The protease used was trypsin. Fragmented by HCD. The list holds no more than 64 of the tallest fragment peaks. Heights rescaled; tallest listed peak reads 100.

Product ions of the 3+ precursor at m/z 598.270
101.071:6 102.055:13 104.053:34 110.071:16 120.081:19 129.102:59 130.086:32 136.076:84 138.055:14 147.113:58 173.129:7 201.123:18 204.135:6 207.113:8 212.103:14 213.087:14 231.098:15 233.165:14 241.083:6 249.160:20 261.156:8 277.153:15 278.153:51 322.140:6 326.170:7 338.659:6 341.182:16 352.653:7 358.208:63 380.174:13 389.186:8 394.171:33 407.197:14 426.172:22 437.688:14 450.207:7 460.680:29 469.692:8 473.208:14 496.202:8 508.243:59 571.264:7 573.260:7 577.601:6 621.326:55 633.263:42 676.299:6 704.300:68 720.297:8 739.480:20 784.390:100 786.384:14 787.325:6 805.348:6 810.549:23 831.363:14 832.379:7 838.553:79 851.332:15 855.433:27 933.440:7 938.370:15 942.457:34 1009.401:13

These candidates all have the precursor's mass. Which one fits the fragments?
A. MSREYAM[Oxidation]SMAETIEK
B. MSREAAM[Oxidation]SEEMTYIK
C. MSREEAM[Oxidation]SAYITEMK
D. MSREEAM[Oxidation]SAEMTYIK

Select C (MSREEAM[Oxidation]SAYITEMK).

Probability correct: 99%
What each peak is: y1 147.113; y2 278.153; y3 407.197; y4 508.243; y5 621.326; y6 784.390; y7 855.433; y8 942.457; b5 633.263; b6 704.300; b6^2 352.653; b7 851.332; b7^2 426.172; b8 938.370; b8^2 469.692; b9 1009.401; y1-H2O 129.102; y1-NH3 130.086; y3-H2O 389.186; b8-H2O^2 460.680; b9-H2O^2 496.202; int. TE-H2O 213.087; int. TE 231.098; int. YI-CO 249.160; int. YI 277.153; int. SAY 322.140; imm E 102.055; imm M 104.053; imm Y 136.076